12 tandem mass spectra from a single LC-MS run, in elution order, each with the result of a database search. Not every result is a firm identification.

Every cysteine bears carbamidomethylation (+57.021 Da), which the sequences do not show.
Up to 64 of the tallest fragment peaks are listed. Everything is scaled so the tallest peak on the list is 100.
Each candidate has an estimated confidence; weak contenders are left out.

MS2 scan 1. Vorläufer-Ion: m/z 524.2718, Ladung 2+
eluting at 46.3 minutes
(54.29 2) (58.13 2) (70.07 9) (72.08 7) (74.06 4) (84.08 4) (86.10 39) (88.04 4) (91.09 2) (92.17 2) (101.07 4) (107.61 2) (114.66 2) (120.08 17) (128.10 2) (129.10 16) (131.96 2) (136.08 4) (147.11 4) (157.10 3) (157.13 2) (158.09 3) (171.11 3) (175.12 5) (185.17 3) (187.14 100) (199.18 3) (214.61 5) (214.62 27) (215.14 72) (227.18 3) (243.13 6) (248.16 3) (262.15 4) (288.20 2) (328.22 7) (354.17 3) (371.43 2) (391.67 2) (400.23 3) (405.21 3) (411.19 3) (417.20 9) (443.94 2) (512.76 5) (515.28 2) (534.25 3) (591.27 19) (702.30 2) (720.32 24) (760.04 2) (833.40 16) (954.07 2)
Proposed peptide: none found

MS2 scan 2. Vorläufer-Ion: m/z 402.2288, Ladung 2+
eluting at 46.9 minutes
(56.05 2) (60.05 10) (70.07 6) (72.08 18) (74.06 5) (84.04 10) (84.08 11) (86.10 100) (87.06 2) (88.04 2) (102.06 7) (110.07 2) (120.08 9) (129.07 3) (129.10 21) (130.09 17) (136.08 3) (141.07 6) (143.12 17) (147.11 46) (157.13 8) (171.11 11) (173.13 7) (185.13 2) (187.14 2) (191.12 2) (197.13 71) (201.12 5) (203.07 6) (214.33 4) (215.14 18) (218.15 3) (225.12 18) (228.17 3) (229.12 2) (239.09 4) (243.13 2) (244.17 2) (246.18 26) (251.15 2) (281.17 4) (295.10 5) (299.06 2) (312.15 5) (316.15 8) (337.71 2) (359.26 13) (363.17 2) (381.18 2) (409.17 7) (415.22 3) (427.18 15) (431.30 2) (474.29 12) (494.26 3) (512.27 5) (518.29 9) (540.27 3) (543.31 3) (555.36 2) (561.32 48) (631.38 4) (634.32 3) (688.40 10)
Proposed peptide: ELSDIVK (prob. 0.98)
PTMs: none
Formula: C35H62N8O13
Mass error: -0.7 ppm
Bond coverage: 6 of 6
Taxon: Cryptococcus neoformans
Order not fixed by the main ion series: none
Peaks accounted for: y1 = 147.11, y2 = 246.18, y3 = 359.26, y4 = 474.29, y5 = 561.32, y5(2+) = 281.17, y6(2+) = 337.71, b2 = 243.13, y1-H2O = 129.10, y1-NH3 = 130.09, y2-H2O = 228.17, y5-H2O = 543.31, b2-H2O = 225.12, b3-H2O = 312.15, b4-H2O = 427.18, b5-H2O = 540.27, a1 = 102.06, a2 = 215.14, int LS-CO = 173.13, int LS = 201.12, int SD = 203.07, int DI = 229.12, int LSD = 316.15, int SDIV = 415.22, imm(S) = 60.05, imm(V) = 72.08, imm(E-H2O) = 84.04, imm(K-NH3) = 84.08, imm(L/I) = 86.10, imm(D) = 88.04

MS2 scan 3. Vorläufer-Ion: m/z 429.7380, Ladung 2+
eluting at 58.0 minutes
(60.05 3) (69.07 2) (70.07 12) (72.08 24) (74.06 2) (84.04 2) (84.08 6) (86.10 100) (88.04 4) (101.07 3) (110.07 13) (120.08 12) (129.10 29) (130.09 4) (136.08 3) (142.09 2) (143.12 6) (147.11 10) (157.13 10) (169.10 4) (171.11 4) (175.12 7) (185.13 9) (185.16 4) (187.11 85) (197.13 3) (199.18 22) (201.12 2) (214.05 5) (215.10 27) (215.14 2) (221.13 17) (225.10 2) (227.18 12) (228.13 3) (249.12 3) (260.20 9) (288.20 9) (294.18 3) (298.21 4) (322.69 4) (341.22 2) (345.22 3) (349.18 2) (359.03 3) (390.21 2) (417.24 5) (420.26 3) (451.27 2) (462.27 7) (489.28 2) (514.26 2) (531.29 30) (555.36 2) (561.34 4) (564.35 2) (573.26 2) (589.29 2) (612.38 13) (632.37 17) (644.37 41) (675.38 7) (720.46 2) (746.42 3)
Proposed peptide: DVINELR (prob. 0.75)
Peaks accounted for: y1 = 175.12, y2 = 288.20, y3 = 417.24, y4 = 531.29, y5 = 644.37, y5(2+) = 322.69, b2 = 215.10, y4-NH3 = 514.26, a1 = 88.04, a2 = 187.11, int IN = 228.13, imm(V) = 72.08, imm(E-H2O) = 84.04, imm(L/I) = 86.10
Looks chimeric with: IASVVGWK (2+, m/z 430.26): y1 = 147.11, b2 = 185.13, y3 = 390.21, y4 = 489.28, y6 = 675.38, y7 = 746.42

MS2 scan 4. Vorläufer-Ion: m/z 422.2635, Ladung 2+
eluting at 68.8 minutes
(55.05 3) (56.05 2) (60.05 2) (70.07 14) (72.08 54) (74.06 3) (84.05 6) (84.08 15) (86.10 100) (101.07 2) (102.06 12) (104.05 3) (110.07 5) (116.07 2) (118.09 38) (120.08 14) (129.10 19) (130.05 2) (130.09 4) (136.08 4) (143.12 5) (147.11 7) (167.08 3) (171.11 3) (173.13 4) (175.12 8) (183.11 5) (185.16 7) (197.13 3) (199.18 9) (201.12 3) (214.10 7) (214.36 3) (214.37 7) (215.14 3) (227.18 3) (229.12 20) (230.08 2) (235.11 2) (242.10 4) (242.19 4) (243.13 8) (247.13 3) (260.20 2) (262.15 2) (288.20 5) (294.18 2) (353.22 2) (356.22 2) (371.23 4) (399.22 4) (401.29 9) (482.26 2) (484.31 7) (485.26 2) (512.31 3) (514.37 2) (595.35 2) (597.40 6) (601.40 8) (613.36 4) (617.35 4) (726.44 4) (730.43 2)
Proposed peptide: LKEILEV (prob. 0.85)
PTMs: none
Formula: C39H70N8O12
Mass error: +1.3 ppm
Bond coverage: 6 of 6
Order not fixed by the main ion series: none
Peaks accounted for: y1 = 118.09, y2 = 247.13, y6 = 730.43, b2 = 242.19, b3 = 371.23, b4 = 484.31, b5 = 597.40, b6 = 726.44, y2-H2O = 229.12, b3-H2O = 353.22, int IL-CO = 199.18, int EI-CO = 215.14, int IL = 227.18, int EI = 243.13, int EIL = 356.22, int EILE = 485.26, imm(V) = 72.08, imm(E-H2O) = 84.05, imm(K-NH3) = 84.08, imm(L/I) = 86.10, imm(E) = 102.06

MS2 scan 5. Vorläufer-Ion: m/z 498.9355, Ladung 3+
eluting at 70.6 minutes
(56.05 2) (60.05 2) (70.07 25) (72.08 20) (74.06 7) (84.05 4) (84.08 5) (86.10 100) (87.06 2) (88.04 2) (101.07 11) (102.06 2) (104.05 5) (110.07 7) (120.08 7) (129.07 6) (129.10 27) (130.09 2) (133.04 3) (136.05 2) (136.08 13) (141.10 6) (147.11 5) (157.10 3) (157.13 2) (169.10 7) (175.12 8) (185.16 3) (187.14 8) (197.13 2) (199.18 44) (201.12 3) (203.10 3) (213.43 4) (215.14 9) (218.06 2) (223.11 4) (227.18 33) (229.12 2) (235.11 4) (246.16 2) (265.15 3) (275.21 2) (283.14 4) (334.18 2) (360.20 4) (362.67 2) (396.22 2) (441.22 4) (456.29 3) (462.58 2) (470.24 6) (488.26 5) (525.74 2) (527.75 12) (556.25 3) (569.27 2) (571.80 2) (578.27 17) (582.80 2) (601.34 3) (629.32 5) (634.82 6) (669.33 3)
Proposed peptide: none found

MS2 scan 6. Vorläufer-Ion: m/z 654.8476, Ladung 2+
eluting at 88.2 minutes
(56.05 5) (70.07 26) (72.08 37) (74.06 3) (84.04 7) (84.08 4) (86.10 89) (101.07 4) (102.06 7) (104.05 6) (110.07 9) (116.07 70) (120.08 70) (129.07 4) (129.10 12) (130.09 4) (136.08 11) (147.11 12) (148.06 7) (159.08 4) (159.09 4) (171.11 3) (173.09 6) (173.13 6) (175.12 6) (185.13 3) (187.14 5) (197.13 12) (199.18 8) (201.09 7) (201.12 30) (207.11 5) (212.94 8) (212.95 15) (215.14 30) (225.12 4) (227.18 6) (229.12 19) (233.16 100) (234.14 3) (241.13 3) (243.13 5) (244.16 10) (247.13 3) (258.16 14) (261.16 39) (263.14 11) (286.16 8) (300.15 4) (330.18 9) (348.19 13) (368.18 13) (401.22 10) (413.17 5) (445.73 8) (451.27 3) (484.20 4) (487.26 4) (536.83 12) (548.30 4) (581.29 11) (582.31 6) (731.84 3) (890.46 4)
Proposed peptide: FISAPEGAELFK (prob. 0.35)
Peaks accounted for: y1 = 147.11, y8 = 890.46, y8(2+) = 445.73, b2 = 261.16, b3 = 348.19, y1-H2O = 129.10, y1-NH3 = 130.09, b3-H2O = 330.18, b4-H2O = 401.22, a2 = 233.16, int GA-CO = 101.07, int GA = 129.07, int SA = 159.08, int AE-CO = 173.09, int IS-CO = 173.13, int AE = 201.09, int IS = 201.12, int EL-CO = 215.14, int EL-H2O = 225.12, int EL = 243.13, int PEGAE = 484.20, imm(P) = 70.07, imm(E-H2O) = 84.04, imm(K-NH3) = 84.08, imm(L/I) = 86.10, imm(E) = 102.06, imm(F) = 120.08

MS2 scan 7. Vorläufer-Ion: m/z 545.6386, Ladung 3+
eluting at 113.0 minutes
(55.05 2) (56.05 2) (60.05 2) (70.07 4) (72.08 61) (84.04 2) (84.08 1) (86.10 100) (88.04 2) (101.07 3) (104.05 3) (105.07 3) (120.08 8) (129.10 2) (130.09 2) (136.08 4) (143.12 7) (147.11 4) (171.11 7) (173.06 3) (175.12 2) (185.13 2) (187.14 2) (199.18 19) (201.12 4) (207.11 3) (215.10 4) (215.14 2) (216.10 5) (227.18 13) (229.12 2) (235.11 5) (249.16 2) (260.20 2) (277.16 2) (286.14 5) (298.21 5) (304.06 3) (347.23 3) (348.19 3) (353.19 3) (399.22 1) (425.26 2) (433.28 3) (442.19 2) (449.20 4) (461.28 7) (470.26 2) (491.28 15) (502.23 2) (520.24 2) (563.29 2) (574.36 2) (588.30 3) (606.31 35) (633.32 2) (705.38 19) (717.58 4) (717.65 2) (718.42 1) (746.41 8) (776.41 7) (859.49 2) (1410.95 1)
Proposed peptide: not identified

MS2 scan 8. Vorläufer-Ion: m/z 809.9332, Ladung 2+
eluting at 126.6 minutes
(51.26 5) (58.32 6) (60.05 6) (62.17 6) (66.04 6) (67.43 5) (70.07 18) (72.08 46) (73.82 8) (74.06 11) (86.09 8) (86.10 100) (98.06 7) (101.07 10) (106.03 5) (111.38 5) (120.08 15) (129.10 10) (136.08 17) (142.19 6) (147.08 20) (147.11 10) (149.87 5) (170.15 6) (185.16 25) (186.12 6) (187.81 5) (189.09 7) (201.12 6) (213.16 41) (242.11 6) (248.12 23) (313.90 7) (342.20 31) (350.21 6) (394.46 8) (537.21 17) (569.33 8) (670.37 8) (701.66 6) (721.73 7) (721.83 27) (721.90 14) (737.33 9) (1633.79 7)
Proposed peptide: none found

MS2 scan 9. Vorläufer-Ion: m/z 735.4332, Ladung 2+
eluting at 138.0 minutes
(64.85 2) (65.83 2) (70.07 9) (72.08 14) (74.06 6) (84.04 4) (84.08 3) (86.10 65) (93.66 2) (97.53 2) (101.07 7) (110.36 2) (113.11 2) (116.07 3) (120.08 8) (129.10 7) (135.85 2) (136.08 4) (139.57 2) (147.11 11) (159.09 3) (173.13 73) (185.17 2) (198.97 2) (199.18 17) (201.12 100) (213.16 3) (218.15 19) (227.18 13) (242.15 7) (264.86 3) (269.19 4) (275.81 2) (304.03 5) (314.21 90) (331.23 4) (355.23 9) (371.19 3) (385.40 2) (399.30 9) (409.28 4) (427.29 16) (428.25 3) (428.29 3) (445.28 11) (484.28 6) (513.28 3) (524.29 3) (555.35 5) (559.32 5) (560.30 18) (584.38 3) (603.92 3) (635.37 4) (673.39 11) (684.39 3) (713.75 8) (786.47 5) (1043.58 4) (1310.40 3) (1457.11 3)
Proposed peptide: none found

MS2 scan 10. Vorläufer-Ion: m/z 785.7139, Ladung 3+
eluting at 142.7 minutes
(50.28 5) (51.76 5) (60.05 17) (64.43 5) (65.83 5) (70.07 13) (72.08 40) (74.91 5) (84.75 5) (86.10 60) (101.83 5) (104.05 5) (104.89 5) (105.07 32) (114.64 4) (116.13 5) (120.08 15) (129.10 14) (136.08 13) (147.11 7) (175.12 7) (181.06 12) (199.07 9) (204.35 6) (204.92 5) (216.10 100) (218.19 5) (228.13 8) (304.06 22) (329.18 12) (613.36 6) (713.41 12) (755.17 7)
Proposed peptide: none found

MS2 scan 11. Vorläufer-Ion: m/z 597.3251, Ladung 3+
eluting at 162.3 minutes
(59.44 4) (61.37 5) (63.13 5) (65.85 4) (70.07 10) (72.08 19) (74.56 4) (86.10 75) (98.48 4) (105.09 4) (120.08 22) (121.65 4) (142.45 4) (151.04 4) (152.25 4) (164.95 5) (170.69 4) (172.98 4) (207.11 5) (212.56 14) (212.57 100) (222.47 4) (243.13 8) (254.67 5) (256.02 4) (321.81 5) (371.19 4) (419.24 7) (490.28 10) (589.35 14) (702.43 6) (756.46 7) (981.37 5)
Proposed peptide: unidentified

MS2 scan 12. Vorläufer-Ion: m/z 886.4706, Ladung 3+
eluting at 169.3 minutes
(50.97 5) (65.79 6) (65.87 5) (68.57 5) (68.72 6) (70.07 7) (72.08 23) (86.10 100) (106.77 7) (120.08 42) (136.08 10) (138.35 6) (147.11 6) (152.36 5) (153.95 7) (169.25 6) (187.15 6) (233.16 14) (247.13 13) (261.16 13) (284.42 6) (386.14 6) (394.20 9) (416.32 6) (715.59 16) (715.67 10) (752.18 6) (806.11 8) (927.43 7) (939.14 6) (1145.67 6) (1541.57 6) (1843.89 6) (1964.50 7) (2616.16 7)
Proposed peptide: no confident match

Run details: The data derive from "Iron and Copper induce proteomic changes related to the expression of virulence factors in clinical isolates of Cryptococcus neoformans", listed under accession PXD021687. Species: Cryptococcus neoformans VNI. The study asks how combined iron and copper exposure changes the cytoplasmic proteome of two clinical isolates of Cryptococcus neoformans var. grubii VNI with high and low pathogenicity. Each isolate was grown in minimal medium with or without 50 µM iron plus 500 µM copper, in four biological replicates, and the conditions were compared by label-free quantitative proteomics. Experimental condition: strain: clinical isolate 2807 (VNI); material: cytoplasmic protein extract of yeast cells; medium: minimal medium. The peptides come from proteins digested with trypsin. The peptides were measured on Q Exactive HF.